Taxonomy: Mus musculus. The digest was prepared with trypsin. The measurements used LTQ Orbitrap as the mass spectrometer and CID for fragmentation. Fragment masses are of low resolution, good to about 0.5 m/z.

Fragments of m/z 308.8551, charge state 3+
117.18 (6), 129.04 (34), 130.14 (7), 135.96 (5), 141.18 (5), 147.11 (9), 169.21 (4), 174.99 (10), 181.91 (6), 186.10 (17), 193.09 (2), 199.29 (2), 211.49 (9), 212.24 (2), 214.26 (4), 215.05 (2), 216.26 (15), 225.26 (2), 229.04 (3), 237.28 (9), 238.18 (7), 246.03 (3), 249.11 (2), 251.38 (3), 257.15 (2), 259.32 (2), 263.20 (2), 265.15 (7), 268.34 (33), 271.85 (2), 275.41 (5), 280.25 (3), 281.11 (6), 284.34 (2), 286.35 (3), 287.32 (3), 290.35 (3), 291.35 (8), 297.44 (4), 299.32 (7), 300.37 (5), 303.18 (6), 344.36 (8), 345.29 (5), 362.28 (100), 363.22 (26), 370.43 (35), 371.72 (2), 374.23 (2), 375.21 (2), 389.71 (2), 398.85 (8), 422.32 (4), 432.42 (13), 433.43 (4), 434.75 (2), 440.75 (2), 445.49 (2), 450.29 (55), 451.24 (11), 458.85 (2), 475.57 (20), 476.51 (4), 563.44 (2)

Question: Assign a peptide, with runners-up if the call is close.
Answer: GKTYISKK, probability 99%

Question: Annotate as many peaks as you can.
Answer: 362.28 (y3), 450.29 (b4), 370.43 (y6^2), 129.04 (y1-H2O), 363.22 (y3+i), 186.10 (b2), 451.24 (b4+i), 147.11 (y1)

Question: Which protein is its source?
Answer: 6-phosphofructo-2-kinase/fructose-2,6-bisphosphatase 4 (Pfkfb4, Q6DTY7), residues 51 to 58; it is shared, with other genes numbering 1.

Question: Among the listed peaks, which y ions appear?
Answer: y1, y3 and y6.

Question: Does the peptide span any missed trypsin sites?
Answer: n = 2; after K2 and K7.

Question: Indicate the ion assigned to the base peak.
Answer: The peak at m/z 362.28 comes from y3, that is, the last 3 residues (SKK), charge 1+.